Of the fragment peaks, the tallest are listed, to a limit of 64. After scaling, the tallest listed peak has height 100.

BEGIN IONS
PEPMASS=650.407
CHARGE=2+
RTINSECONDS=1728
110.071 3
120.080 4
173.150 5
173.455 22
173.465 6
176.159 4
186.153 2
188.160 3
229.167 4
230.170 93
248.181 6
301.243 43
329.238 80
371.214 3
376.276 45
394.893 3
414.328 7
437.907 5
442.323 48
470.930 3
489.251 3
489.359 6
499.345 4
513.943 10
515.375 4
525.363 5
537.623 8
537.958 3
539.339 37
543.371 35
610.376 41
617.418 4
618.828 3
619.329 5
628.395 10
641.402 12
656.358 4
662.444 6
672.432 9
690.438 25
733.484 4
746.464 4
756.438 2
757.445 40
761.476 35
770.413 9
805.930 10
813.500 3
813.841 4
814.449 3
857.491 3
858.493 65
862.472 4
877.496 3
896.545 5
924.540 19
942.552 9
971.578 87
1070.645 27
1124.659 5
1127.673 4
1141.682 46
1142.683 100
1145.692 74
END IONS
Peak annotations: 376.276 -> y1; 539.339 -> y2; 610.376 -> y3; 757.445 -> y4; 858.493 -> y5; 971.578 -> y6; 329.238 -> b1; 442.323 -> b2; 543.371 -> b3; 690.438 -> b4; 761.476 -> b5; 924.540 -> b6; 525.363 -> b3-H2O; 672.432 -> b4-H2O; 301.243 -> a1; 414.328 -> a2; 515.375 -> a3; 662.444 -> a4; 733.484 -> a5; 896.545 -> a6; 641.402 -> precursor-H2O++; 120.080 -> immonium F; 230.170 -> intact tag
Top candidate: [+229.1629]-VLTFAYK[+229.1629] [confident]
PTMs: a TMT 6/10/11-plex tag on the N-terminus and a TMT 6/10/11-plex tag on K7; Elemental formula: C58[13C]8H104N10[15N]2O14; Calculated monoisotopic mass: 1298.8004 Da; Bonds covered: 6 of 6; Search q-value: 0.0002; Order taken from the database: none

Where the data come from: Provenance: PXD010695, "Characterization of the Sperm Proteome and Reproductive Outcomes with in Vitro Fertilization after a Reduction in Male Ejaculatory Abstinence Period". The sample originates from Homo sapiens. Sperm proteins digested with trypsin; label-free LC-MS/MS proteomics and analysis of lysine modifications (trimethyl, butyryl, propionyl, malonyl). Experimental condition: material: sperm from semen; clinical group: normal. The digestion used trypsin. Precursors were fragmented using HCD; instrument: Orbitrap Fusion.